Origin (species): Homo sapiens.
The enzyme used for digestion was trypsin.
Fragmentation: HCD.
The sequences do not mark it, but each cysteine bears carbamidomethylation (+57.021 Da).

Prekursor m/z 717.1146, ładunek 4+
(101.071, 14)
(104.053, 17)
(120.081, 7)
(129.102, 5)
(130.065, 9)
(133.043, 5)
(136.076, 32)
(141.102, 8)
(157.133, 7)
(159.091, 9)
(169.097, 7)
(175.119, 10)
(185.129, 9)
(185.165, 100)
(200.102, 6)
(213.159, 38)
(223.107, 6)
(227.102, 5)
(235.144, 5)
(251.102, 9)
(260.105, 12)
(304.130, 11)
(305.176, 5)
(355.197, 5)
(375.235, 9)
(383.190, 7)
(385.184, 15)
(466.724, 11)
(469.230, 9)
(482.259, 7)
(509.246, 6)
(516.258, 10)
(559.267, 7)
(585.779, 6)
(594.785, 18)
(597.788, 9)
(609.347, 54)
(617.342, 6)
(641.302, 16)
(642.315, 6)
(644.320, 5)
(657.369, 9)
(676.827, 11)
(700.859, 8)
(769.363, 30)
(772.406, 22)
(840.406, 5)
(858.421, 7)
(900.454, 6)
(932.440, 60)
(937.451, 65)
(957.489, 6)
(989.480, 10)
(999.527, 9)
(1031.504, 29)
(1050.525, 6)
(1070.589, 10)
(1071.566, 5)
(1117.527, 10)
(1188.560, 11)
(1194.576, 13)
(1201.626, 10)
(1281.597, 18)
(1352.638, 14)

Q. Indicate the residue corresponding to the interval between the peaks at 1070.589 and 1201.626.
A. The separation is 131.037, consistent with methionine (M) at residue mass 131.040.

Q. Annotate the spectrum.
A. a(2) 185.165; y(7) 932.440; y(5) 609.347; b(2) 213.159; immonium Y 136.076; y(8) 1031.504; y(6) 772.406; y(10) 1281.597; immonium M 104.053; y(10)^2+ 641.302; y(11) 1352.638; immonium Q 101.071; y(9) 1194.576; int(MQ) 260.105; y(11)^2+ 676.827; y(7)^2+ 466.724; y(17)-18^2+ 989.480; b(11) 1201.626; y(1) 175.119; y(8)^2+ 516.258; b(10) 1070.589; int(AL) 185.129; y(9)^2+ 597.788; int(SY) 251.102; y(3) 375.235; b(13)^2+ 700.859; int(AL-28) 157.133; int(SY-28) 223.107; b(9) 957.489; int(QA) 200.102; immonium C(cam) 133.043; y(5)^2+ 305.176

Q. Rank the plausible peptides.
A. IVGTDIRDSLMQALASYVCYPHSLR
Confidence: 99%
Probably mixed in: VLWAFPEGVVLPAPYYGNR [z=3] - y(4) 509.246; b(5) 617.342; y(6) 769.363; y(8) 937.451; b(9) 999.527